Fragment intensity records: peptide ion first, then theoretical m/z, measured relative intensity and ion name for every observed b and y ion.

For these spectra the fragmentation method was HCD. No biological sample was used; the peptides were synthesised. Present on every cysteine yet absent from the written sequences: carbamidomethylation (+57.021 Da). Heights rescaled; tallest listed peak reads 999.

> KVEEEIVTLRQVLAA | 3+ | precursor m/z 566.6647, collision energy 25
161.092 390 y2
274.176 40 y3
364.695 10 b6^2
414.229 40 b7^2
464.753 20 b8^2
599.346 30 b10^2
615.298 40 b5
657.404 20 y6
663.375 250 b11^2
712.909 809 b12^2
728.383 110 b6
769.451 999 b13^2
804.970 360 b14^2
827.451 30 b7
871.536 50 y8

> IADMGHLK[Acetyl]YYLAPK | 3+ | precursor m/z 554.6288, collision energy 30
147.113 90 y1
185.128 210 b2
244.166 739 y2
300.155 40 b3
315.203 150 y3
428.287 20 y4
454.737 10 b8^2
536.268 10 b9^2
587.835 100 y9^2
591.350 40 y5
616.345 110 y10^2
617.800 20 b10^2
625.276 60 b6
681.866 240 y11^2
739.379 599 y12^2
754.413 70 y6
774.898 999 y13^2
908.466 10 b8
924.519 100 y7
1037.603 90 y8
1071.529 30 b9
1174.662 10 y9
1231.683 10 y10
1234.593 240 b10

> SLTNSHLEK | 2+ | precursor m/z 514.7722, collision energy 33
147.113 360 y1
201.123 410 b2
276.155 90 y2
302.171 70 b3
364.190 30 y6^2
389.239 100 y3
414.714 270 y7^2
471.256 90 y8^2
526.298 100 y4
613.330 230 y5
640.305 50 b6
727.373 280 y6
753.389 50 b7
828.421 999 y7
882.432 50 b8

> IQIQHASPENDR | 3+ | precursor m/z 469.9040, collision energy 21
175.119 40 y1
242.150 330 b2
310.679 50 b5^2
315.646 180 y5^2
346.198 60 b6^2
355.234 30 b3
359.162 20 y6^2
389.714 110 b7^2
404.189 20 y3
463.210 140 y8^2
527.239 90 y9^2
533.231 20 y4
583.781 999 y10^2
620.352 10 b5
630.284 270 y5
647.810 490 y11^2
717.316 120 y6
778.421 50 b7
788.353 40 y7
925.412 30 y8

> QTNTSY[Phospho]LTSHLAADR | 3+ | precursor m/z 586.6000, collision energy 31
175.119 519 y1
230.114 230 b2
341.685 270 y6^2
361.183 70 y3
385.201 180 y7^2
432.220 609 y4
435.725 210 y8^2
492.267 220 y9^2
545.304 539 y5
613.782 639 y10^2
657.298 999 y11^2
682.363 240 y6
699.308 70 b12^2
707.822 659 y12^2
764.843 220 y13^2
769.395 260 y7
870.443 290 y8

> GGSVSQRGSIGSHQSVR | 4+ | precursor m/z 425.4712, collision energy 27
115.050 40 b2
175.119 20 y1
202.082 30 b3
313.672 40 y5^2
357.188 10 y6^2
361.219 50 y3
385.699 40 y7^2
395.215 20 y11^3
437.901 60 y12^3
442.241 20 y8^2
466.911 999 y13^3
489.278 90 y4
499.934 290 y14^3
514.268 10 y10^2
528.945 290 y15^3
547.952 20 y16^3
626.337 20 y5
699.863 60 y13^2
770.390 20 y7

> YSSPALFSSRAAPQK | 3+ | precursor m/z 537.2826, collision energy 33
147.113 491 y1
251.103 279 b2
275.171 33 y2
338.135 98 b3
372.224 508 y3
422.735 65 y8^2
443.261 49 y4
496.270 311 y9^2
514.298 33 y5
552.812 524 y10^2
588.330 491 y11^2
636.857 999 y12^2
670.399 33 y6
680.373 491 y13^2
723.889 311 y14^2
757.432 82 y7
844.464 279 y8
991.532 377 y9
1104.616 147 y10
1175.653 82 y11

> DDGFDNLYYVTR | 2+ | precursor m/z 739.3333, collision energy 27
175.119 90 y1
231.061 190 b2
276.167 280 y2
288.083 380 b3
375.235 250 y3
435.151 90 b4
538.298 589 y4
550.178 80 b5
624.306 20 y10^2
664.221 40 b6
701.362 999 y5
777.305 130 b7
814.446 290 y6
928.489 340 y7
940.368 30 b8
1043.516 609 y8
1190.584 60 y9
1247.605 80 y10

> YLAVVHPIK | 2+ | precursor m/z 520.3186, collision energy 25
147.113 30 y1
277.155 380 b2
348.192 150 b3
357.250 100 y3
382.245 100 y7^2
438.787 90 y8^2
447.260 50 b4
494.309 70 y4
546.329 20 b5
593.377 160 y5
683.388 40 b6
692.445 190 y6
763.482 999 y7
876.567 70 y8
893.524 20 b8

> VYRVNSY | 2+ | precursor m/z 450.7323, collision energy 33
182.081 589 y1
263.139 50 b2
269.113 280 y2
316.679 40 b5^2
360.195 30 b6^2
419.240 280 b3
518.309 110 b4
632.352 579 b5
638.326 629 y5
719.383 350 b6
801.389 999 y6

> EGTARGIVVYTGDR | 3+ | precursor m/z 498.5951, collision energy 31
175.119 220 y1
187.071 20 b2
224.611 10 y4^2
290.146 10 y2
306.143 80 y5^2
343.185 20 b7^2
347.167 270 y3
355.677 10 y6^2
392.719 40 b8^2
448.215 669 y4
490.264 10 y9^2
568.315 20 y10^2
572.279 10 b6
574.309 10 b11^2
603.833 40 y11^2
611.278 999 y5
654.357 80 y12^2
682.868 100 y13^2
685.363 150 b7
710.347 430 y6
784.431 340 b8
809.415 90 y7
883.500 150 b9